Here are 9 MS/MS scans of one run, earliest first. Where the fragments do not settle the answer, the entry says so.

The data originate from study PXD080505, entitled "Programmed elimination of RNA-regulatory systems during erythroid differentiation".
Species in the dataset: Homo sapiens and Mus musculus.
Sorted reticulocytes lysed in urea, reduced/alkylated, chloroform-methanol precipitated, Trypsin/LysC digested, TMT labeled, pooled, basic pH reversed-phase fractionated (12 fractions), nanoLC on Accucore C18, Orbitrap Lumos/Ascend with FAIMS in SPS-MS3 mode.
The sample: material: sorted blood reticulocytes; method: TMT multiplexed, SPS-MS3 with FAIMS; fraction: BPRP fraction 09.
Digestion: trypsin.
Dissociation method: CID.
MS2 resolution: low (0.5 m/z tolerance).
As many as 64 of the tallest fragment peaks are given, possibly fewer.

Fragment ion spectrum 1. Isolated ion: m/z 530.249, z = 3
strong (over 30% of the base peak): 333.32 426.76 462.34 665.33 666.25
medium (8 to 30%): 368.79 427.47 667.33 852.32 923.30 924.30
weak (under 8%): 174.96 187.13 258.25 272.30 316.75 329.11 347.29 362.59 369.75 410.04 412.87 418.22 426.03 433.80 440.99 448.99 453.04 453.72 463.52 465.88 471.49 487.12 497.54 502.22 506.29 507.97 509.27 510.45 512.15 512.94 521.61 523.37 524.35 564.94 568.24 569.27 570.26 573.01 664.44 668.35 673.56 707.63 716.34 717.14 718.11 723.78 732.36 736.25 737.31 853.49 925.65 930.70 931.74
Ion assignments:
* 462.34 = b6++
* 333.32 = y5++
* 665.33 = y5
* 426.76 = b5++
* 923.30 = b6
* 368.79 = y6++
* 852.32 = b5
* 924.30 = b6 isotope
* 736.25 = y6
* 853.49 = b5 isotope
* 506.29 = b2
* 737.31 = y6 isotope
Likeliest peptide: [TMT6plex]-YIC[Carbamidomethyl]GEAPDYDR with an M+1 precursor
Est. probability: 0.99

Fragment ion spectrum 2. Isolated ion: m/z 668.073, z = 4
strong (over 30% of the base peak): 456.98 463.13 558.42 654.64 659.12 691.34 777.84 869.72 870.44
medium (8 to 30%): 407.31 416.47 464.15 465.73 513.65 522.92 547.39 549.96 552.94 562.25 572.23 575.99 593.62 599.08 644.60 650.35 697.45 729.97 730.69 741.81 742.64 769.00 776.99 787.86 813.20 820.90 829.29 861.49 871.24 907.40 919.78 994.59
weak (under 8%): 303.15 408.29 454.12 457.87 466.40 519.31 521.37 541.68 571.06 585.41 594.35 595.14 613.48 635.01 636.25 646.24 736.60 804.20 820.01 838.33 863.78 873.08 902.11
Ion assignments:
* 558.42 = b10++
* 659.12 = b5
* 869.72 = y16++
* 777.84 = y14++
* 463.13 = y3
* 691.34 = y5 or y12++
* 562.25 = y4
* 813.20 = y15++ or b7-H2O
* 572.23 = b4
* 994.59 = y8
* 644.60 = b12++
* 741.81 = y13++
* 464.15 = y3 isotope
* 787.86 = b15++
* 907.40 = y7
* 919.78 = y17++
* 454.12 = y7++
* 303.15 = y2
Likeliest peptide: [TMT6plex]-AEAASATVNAATANTTSSEEVC[Carbamidomethyl]QR with an M+1 precursor
Est. probability: 0.95

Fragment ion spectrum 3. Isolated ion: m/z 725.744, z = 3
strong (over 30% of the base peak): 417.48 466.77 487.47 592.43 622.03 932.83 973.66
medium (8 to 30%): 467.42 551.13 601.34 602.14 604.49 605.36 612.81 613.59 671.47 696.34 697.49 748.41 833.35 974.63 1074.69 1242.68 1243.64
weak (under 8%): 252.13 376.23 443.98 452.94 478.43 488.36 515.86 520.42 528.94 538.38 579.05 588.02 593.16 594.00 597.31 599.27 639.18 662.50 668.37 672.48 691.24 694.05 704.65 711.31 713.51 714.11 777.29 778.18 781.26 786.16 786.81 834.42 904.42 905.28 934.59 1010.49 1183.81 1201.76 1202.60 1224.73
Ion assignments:
* 622.03 = y10++
* 932.83 = b8
* 417.48 = b7++
* 973.66 = y7
* 466.77 = b8++
* 487.47 = y7++
* 592.43 = b11-H2O++
* 696.34 = b6
* 1242.68 = y10
* 601.34 = b11++
* 604.49 = y3
* 833.35 = b7
* 974.63 = y7 isotope
* 1243.64 = y10 isotope
* 671.47 = y11++
* 612.81 = y10-H2O++
* 697.49 = b6 isotope
* 748.41 = y5
* 551.13 = b10++
* 605.36 = y3 isotope
* 1074.69 = y8
* 786.16 = b15++
* 1224.73 = y10-H2O
* 1201.76 = b11
* 597.31 = b5
* 376.23 = y1
* 1202.60 = b11 isotope
* 714.11 = b13++
* 1183.81 = b11-H2O
Likeliest peptide: [TMT6plex]-GPGVGVHVPATPQGSPMK[TMT6plex] with an M+1 precursor
Est. probability: 0.99

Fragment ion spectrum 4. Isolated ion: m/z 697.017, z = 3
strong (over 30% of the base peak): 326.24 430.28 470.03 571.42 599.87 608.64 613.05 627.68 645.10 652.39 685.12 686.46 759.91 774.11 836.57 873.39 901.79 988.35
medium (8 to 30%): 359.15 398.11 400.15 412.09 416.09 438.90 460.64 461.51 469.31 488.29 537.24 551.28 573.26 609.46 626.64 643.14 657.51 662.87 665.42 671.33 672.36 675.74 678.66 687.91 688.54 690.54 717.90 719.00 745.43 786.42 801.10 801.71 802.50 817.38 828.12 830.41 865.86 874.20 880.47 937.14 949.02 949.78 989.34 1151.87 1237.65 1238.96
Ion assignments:
* 873.39 = y8
* 470.03 = b6++
* 988.35 = y9
* 608.64 = b8++
* 759.91 = y13++
* 652.39 = b9++
* 686.46 = b4
* 645.10 = y11++
* 901.79 = b14++
* 774.11 = b11++
* 599.87 = b8-H2O++
* 571.42 = b3
* 430.28 = y4
* 830.41 = b12++
* 551.28 = b7++
* 817.38 = y14++
* 865.86 = b13++
* 989.34 = y9 isotope
* 786.42 = y7
* 359.15 = y3
* 657.51 = y6
* 949.02 = b15-H2O++
Likeliest peptide: [TMT6plex]-LIDN[Deamidated]DHYDSENIAAIR
Est. probability: 0.98

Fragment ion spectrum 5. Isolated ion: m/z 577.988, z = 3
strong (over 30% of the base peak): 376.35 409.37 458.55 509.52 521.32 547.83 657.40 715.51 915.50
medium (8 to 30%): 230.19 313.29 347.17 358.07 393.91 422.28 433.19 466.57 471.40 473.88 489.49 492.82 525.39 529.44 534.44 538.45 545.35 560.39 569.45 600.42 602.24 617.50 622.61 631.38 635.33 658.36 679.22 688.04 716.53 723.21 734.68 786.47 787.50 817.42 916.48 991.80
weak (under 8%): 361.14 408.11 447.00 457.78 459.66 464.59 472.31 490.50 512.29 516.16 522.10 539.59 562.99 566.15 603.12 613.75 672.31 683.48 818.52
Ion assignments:
* 376.35 = y1
* 715.51 = b4
* 657.40 = y4
* 409.37 = y5++
* 458.55 = b6++
* 509.52 = y7++
* 915.50 = b6
* 622.61 = b9++
* 679.22 = b10++
* 538.45 = b7++
* 471.40 = y2-H2O
* 716.53 = b4 isotope
* 786.47 = b5
* 489.49 = y2
* 529.44 = b7-H2O++
* 473.88 = y6++
* 658.36 = y4 isotope
* 602.24 = b3
* 393.91 = b5++
* 916.48 = b6 isotope
* 600.42 = y3
* 817.42 = y5
* 472.31 = y2-H2O isotope
* 490.50 = y2 isotope
Likeliest peptide: [TMT6plex]-LC[Carbamidomethyl]VIAEC[Carbamidomethyl]GE[Dehydrated]LK[TMT6plex]
Est. probability: 0.85

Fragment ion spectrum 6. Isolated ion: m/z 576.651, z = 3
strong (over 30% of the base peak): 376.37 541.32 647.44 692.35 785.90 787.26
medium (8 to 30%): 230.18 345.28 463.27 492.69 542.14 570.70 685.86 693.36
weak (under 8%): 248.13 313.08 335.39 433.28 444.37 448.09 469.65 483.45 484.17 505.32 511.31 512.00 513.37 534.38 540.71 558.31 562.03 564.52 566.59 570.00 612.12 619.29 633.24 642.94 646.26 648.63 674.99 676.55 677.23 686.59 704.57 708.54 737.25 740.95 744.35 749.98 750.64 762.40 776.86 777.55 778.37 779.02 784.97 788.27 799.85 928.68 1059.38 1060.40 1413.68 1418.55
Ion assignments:
* 541.32 = b7++
* 692.35 = y10++
* 376.37 = y1
* 647.44 = y4
* 570.70 = p-H2O+++
* 463.27 = y2
* 345.28 = b1
* 558.31 = y3-H2O
* 513.37 = y7++
* 648.63 = y4 isotope
* 444.37 = b2
Likeliest peptide: [TMT6plex]-DVQMLQDAISK[TMT6plex] and a sodium ion in place of a proton (+21.982 Da), position not fixed by the fragments
Est. probability: 0.90

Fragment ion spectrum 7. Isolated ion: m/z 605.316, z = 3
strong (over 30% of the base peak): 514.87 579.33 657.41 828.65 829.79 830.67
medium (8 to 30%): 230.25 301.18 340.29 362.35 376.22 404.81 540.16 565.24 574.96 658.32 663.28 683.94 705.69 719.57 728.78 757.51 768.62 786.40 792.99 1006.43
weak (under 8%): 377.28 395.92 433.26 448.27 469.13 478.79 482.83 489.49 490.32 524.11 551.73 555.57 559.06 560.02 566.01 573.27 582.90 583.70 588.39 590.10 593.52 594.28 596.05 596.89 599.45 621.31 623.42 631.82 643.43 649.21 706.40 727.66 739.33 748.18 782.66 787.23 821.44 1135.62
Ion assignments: nothing assigned
Likeliest peptide: no peptide assigned

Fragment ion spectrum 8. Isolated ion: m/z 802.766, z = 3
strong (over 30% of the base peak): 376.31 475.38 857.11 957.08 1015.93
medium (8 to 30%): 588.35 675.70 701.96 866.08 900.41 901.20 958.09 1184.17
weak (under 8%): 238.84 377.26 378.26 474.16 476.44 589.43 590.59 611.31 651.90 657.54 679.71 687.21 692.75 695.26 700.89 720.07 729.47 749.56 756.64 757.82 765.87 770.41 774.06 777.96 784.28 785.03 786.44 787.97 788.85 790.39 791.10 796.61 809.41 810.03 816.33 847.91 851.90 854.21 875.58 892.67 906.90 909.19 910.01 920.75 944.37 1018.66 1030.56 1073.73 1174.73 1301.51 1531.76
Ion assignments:
* 1015.93 = b16++
* 957.08 = b15-H2O++
* 475.38 = y2
* 857.11 = b13-H2O++
* 376.31 = y1
* 900.41 = b14-H2O++ or y14-H2O++
* 675.70 = y4
* 866.08 = b13++
* 701.96 = b10++
* 588.35 = b3 or y3
* 809.41 = b12++
* 1301.51 = b9
* 476.44 = y2 isotope
* 816.33 = b5
* 765.87 = b11++
* 944.37 = b6
* 377.26 = y1 isotope
* 687.21 = b4
* 657.54 = y4-H2O
* 875.58 = y6
* 796.61 = p-H2O+++
Likeliest peptide: [TMT6plex]-DNEVEQEDLTQSLSLVK[TMT6plex] with an M+1 precursor
Est. probability: 0.99

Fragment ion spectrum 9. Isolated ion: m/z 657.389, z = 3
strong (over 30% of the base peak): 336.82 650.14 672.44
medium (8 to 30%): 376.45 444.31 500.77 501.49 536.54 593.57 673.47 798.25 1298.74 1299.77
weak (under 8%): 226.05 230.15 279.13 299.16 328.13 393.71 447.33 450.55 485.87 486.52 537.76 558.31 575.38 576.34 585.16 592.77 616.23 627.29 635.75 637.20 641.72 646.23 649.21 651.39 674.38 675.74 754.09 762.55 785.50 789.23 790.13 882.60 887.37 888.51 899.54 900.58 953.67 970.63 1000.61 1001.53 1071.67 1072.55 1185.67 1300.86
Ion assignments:
* 650.14 = b10++
* 672.44 = y4
* 336.82 = y4++
* 536.54 = b8++
* 593.57 = b9++
* 673.47 = y4 isotope
* 500.77 = b7++
* 798.25 = b13++
* 376.45 = y1
* 444.31 = b6++
* 1298.74 = b10
* 1299.77 = b10 isotope
* 447.33 = y2
* 485.87 = y7++
* 899.54 = y6
* 651.39 = p-H2O+++
* 450.55 = y6++
* 887.37 = b6
* 575.38 = y3
* 1000.61 = b7
* 1071.67 = b8
* 558.31 = y3-NH3
* 900.58 = y6 isotope
* 970.63 = y7
* 1072.55 = b8 isotope
* 1185.67 = b9
* 1001.53 = b7 isotope
* 576.34 = y3 isotope
Likeliest peptide: [TMT6plex]-MALDNLLANLPQAK[TMT6plex]
Est. probability: 0.99